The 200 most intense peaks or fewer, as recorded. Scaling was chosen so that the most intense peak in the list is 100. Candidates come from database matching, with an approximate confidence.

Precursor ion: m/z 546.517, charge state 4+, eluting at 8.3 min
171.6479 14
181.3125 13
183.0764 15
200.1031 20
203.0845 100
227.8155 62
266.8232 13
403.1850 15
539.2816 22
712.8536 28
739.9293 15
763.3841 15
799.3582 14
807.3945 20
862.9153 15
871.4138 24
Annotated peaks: 712.85 (y11++); 763.38 (y12++ +T); 871.41 (y14++ +ES); 200.10 (b2+ +AQ); 862.92 (y14-NH3++); 183.08 (b2-NH3+)
Rank 1: AQIEESTSEYDKEKLQER
Reliability: 0.60
Other possibilities: something else (0.40)
Precursor neutral mass: 2182.039 Da

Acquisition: The proteins were cleaved with trypsin. Which instrument? Orbitrap Exploris 240.